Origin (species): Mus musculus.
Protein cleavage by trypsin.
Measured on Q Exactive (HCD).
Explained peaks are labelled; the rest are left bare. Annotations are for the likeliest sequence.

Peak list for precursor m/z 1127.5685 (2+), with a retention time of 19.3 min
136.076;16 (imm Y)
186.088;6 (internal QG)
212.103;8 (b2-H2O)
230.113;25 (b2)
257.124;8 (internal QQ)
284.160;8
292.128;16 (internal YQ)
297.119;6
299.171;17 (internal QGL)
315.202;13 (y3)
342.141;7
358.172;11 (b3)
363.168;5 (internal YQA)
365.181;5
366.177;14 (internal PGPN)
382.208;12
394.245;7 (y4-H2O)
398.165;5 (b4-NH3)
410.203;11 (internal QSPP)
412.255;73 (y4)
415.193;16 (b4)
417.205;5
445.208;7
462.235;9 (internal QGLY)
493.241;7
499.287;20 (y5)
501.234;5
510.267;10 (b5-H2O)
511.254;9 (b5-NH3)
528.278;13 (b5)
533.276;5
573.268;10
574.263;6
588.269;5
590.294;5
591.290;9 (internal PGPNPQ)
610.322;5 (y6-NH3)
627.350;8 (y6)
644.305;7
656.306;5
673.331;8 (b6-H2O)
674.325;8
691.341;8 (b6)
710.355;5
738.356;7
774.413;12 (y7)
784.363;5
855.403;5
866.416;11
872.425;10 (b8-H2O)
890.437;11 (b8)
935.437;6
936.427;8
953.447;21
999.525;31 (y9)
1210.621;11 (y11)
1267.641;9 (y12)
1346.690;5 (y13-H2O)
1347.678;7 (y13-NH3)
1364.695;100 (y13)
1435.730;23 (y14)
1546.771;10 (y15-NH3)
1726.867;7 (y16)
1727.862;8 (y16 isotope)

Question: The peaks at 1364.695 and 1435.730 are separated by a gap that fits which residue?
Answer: A gap of 71.035 fits alanine (A), residue mass 71.037.

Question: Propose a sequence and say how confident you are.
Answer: TQQGLYQAPGPNPQFQSPPAK - almost certain

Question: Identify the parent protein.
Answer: Breast cancer anti-estrogen resistance protein 1 (Bcar1, Q61140), residues 127 to 147.

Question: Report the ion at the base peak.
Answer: m/z 1364.695 is y13: the last 13 residues (PGPNPQFQSPPAK), charge 1+.